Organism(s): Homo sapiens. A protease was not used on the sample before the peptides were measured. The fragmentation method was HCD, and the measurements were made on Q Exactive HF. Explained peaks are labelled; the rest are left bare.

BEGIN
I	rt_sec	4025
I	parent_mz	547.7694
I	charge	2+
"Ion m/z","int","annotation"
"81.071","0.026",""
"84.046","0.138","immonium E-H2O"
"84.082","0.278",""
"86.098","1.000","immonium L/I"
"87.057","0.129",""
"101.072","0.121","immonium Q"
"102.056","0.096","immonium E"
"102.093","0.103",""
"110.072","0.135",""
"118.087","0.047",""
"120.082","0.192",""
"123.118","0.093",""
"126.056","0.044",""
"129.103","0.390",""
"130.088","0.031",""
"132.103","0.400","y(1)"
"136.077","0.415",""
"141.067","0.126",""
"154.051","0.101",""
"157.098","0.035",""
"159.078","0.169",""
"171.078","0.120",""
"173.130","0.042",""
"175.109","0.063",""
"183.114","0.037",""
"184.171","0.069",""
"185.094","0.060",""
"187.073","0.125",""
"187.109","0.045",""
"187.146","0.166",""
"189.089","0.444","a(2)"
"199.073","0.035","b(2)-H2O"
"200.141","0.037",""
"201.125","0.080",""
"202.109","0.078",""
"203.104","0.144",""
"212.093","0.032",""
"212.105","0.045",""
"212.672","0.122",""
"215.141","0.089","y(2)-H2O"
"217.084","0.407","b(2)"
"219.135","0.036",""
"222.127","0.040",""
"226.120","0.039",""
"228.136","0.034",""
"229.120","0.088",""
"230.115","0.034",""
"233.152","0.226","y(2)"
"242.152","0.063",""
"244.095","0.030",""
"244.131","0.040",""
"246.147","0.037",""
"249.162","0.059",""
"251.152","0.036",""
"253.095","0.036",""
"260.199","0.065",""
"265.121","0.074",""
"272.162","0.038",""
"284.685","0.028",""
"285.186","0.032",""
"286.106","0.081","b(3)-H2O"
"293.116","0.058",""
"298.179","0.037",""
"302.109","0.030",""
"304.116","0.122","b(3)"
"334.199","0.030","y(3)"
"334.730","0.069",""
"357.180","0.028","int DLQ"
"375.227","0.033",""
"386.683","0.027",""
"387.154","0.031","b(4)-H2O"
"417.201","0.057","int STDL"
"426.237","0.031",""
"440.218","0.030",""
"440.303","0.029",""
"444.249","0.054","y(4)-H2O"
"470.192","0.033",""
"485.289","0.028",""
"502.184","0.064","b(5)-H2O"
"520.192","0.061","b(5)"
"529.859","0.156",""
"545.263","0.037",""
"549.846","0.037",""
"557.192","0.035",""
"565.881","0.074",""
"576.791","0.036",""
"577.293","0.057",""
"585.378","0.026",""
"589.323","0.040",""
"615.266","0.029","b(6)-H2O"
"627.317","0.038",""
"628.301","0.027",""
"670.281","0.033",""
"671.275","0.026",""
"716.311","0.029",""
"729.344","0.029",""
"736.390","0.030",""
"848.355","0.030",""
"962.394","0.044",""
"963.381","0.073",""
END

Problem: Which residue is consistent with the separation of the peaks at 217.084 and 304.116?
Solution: A residue mass of 87.032, that of serine (S), matches the observed gap of 87.032.

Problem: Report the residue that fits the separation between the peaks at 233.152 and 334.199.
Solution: The step is 101.047; threonine (T) has residue mass 101.048 and matches it.

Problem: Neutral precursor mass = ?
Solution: Subtract 1.00728 from the m/z and multiply the result by 2: 1093.524 Da.

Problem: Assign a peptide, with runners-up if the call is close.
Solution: SESTDLQTTL (high)